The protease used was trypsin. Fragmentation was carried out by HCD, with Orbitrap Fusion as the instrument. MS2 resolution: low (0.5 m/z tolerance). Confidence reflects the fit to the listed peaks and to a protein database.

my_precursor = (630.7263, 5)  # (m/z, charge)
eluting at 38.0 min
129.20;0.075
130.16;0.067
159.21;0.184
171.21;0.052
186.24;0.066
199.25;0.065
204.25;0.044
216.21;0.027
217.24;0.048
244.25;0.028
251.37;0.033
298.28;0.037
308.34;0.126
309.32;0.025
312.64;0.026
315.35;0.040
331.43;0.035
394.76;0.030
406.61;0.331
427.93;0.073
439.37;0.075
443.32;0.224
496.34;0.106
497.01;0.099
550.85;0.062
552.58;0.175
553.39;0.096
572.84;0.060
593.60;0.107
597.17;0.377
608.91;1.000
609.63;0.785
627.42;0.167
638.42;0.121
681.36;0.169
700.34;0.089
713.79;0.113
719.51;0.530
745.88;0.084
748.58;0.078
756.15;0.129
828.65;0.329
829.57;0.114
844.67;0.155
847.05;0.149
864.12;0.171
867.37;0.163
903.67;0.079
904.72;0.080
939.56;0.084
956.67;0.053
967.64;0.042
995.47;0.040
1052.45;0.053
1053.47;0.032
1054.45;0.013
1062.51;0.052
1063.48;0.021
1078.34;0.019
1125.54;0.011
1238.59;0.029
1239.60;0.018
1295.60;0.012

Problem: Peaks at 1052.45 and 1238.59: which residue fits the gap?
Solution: It works out to 186.14, which fits tryptophan (W) (residue mass 186.08).

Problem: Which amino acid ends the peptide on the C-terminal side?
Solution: R = arginine.

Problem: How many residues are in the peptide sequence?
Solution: Its length is 27 residues.

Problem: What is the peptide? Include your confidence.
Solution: VAHMIEWQGWGKAPTIQPQHSHEAVRR 99%

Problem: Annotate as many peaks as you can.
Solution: 608.91 y10^2, 719.51 y19^3, 828.65 y14^2, 159.21 Imm-W, 864.12 y15^2, 681.36 b6, 627.42 precursor-18^5, 867.37 b7, 847.05 b15^2, 308.34 b3, 638.42 y17^3, 496.34 y8^2, 700.34 y18^3, 904.72 y23^3, 903.67 b16^2, 439.37 b4, 427.93 y7^2, 956.67 y17^2, 1052.45 b9, 171.21 b2, 995.47 b8, 331.43 y2, 251.37 y4^2, 1053.47 b9+i, 1238.59 b10, 1239.60 b10+i, 1295.60 b11

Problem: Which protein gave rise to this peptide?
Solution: Protein FAM131B (Fam131b, Q3TY60), residues 82 to 108.

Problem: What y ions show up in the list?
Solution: y2, y4, y7, y8, y10, y14, y15, y17, y18, y19 and y23.

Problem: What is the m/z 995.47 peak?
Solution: m/z 995.47 corresponds to b8, i.e. the first 8 residues (VAHMIEWQ), charge 1+.

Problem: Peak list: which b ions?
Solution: b2, b3, b4, b6, b7, b8, b9, b10, b11, b15 and b16.